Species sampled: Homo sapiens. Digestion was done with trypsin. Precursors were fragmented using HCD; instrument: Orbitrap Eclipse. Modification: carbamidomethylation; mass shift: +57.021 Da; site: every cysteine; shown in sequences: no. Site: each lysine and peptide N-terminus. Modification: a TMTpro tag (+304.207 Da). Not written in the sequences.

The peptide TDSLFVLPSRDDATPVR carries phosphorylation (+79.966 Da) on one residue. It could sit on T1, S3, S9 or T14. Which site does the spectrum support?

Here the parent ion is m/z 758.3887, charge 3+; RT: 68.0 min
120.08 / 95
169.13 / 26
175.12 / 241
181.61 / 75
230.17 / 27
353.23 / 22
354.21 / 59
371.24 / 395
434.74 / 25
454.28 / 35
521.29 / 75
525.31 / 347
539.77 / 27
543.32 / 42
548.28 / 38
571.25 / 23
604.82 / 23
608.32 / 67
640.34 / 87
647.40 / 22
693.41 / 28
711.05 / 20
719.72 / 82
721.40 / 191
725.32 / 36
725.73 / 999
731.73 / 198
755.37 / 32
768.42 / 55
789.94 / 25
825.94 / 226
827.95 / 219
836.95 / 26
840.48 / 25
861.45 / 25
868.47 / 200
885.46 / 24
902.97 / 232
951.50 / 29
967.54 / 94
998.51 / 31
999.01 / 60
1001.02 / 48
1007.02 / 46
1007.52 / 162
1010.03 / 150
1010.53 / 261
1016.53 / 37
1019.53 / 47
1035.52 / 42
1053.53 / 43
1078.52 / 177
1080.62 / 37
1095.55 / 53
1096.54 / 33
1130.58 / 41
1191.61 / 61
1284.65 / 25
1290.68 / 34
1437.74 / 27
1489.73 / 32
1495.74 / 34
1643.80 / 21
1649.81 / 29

T14 accounts for b11++ at 768.42, b12++ at 825.94 and b13++ at 861.45, which S9 cannot do. The signal assigned to b4 at 721.40, b12++ at 825.94 and b5 at 868.47 is compatible with T14 and not with S3. T14 accounts for b4 at 721.40, b12++ at 825.94 and b5 at 868.47, which T1 cannot do. TDSLFVLPSRDDAT(+79.97)PVR, with T14 as the site.

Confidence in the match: 0.99
Marked peaks: y1 at 175.12; y3 at 371.24; b2 at 521.29; b3 at 608.32; b4 at 721.40; b5 at 868.47; b6 at 967.54; b7 at 1080.62; b11++ at 768.42; b12++ at 825.94; b13++ at 861.45; y3-H2O at 353.23; y3-NH3 at 354.21; y4-H3PO4 at 454.28; y5-H3PO4 at 525.31; y6-H3PO4 at 640.34; y7-H3PO4 at 755.37; y10-H3PO4 at 1095.55; y10-H3PO4++ at 548.28; y11-H3PO4++ at 604.82; y15-H3PO4++ at 827.95; y16-H3PO4++ at 885.46; b14-H3PO4++ at 902.97; b15-H3PO4++ at 951.50; a4 at 693.41; a5 at 840.48; prec-H3PO4+++ at 725.73; int PSRDD at 571.25; immonium F at 120.08